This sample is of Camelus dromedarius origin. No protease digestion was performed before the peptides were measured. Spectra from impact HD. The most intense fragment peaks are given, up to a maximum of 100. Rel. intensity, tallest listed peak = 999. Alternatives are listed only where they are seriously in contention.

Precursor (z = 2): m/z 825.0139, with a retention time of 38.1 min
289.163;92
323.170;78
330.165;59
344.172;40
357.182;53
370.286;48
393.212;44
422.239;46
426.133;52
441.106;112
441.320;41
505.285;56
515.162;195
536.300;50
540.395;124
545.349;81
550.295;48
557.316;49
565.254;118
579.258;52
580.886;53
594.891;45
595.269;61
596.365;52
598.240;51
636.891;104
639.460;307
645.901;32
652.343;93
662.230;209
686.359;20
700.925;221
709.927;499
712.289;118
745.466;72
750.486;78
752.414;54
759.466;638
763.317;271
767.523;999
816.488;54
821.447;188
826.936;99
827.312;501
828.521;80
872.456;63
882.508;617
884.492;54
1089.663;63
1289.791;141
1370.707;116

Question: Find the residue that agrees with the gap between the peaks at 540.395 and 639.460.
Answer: The distance between the peaks is 99.065, which fits the residue mass of valine (V), 99.068.

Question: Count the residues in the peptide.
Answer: 15 residues.

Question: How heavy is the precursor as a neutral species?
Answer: (m/z − 1.00728) × 2 = 1648.013 Da.

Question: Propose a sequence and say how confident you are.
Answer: LKKAVVQPPQVTEVL, 99%

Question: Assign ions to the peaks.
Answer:
b7+ 767.523
b14++ 759.466
y8+ 882.508
b13++ 709.927
b6+ 639.460
b13-H2O++ 700.925
b12+ 1289.791
b5+ 540.395
b12-NH3++ 636.891
PPQVTE internal 652.343
b10++ 545.349
b7-NH3+ 750.486
QPP internal 323.170
b10+ 1089.663
VTE internal 330.165
precursor-NH3++ 816.488
b3+ 370.286
VQPP internal 422.239
b11++ 594.891
b4+ 441.320